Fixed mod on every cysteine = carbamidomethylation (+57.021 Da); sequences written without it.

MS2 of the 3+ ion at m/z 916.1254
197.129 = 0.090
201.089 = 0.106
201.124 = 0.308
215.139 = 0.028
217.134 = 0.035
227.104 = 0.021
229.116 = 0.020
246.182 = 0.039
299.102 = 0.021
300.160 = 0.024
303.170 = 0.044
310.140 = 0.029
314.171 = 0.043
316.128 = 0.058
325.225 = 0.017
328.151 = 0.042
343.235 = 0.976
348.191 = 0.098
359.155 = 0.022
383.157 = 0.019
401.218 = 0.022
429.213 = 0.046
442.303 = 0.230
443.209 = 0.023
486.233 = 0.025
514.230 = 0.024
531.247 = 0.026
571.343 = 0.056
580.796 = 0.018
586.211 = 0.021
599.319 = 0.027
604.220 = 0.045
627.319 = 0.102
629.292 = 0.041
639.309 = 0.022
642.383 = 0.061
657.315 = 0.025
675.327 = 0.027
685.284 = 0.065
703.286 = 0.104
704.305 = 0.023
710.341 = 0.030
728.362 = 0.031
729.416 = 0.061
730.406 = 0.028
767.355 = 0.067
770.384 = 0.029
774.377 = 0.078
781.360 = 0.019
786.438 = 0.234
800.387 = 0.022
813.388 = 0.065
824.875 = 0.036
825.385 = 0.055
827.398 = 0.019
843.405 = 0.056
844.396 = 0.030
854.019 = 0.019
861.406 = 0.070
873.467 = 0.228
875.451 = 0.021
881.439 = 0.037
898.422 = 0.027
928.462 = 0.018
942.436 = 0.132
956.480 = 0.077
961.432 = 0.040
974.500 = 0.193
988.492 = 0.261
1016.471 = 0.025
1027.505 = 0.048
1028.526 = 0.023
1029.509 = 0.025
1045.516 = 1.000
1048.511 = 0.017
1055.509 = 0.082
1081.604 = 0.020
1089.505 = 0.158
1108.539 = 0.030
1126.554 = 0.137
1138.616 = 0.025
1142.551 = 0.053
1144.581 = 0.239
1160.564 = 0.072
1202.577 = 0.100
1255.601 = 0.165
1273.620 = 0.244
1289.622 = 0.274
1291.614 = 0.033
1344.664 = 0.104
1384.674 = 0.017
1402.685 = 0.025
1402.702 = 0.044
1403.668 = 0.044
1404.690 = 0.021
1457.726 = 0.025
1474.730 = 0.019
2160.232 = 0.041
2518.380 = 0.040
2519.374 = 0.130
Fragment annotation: 197.129: int. VP, 201.089: int. AE, 201.124: b2, 227.104: int. PE, 229.116: int. EV, 246.182: y2, 310.140: int. PET-18, 314.171: int. ELA, 316.128: int. WE, 325.225: y3-18, 328.151: int. PET, 343.235: y3, 348.191: b3, 359.155: int. VGDS, 401.218: int. TWI, 429.213: int. IWE, 442.303: y4, 486.233: y10-17^2, 514.230: int. PETW, 571.343: y5, 642.383: y6, 657.315: b6-18, 675.327: b6, 729.416: y7, 786.438: y8, 813.388: int. PETWIW, 843.405: b7-18, 861.406: b7, 873.467: y9, 956.480: b8-18, 974.500: b8, 988.492: y10, 1027.505: y11-18, 1045.516: y11, 1142.551: b9-18, 1144.581: y12, 1160.564: b9, 1255.601: y13-18, 1273.620: y13, 1289.622: b10, 1344.664: y14, 1384.674: b11-18, 1402.702: b11, 1457.726: y15
Interpretation: TVFPETWIWELAEVGDSGSAEVPVK
Conf.: high
PTMs: none | Elemental formula: C127H188N28O40 | Intensity explained: 71% | Bond coverage: 20 of 24 | Neutral mass: 2745.354 Da | Order taken from the database: T1-V2, P4-T6, V24-K25

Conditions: The sample originates from Danio rerio. Proteins were cut into peptides with trypsin. MS/MS acquired on Q Exactive HF. Fragment m/z values are singly charged equivalents where a charge could be assigned, and as recorded otherwise.